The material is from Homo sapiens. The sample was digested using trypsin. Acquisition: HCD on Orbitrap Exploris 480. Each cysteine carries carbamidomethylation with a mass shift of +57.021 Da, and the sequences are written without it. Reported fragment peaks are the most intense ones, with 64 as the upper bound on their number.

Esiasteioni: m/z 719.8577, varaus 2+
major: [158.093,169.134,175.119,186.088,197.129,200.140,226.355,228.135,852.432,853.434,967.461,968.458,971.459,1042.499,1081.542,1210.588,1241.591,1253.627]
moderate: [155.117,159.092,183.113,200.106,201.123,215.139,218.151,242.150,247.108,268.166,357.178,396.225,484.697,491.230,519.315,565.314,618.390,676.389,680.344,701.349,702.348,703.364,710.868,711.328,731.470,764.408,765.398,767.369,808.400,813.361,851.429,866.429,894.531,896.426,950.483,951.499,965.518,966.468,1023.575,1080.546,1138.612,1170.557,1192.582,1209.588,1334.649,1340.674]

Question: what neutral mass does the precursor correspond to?
1437.701 Da, where the mass equals 2 times (m/z − 1.00728).

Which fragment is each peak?
218.15 y2+ | 519.32 y5+ | 618.39 y6+ | 731.47 y7+ | 894.53 y8+ | 1023.58 y9+ | 1138.61 y10+ | 1253.63 y11+ | 186.09 b2+ | 200.14 y2-H2O+ | 201.12 y2-NH3+ | 158.09 a2+

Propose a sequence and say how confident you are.
NADDEYLVTSIAK [very high, 99%]

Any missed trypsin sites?
Missed sites: 0.

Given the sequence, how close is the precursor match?
The error is +1.5 ppm, given a calculated m/z of 719.8566.

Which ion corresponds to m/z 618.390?
That peak, m/z 618.390, is y6+: the last 6 residues (VTSIAK), charge 1+.

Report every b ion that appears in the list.
b2.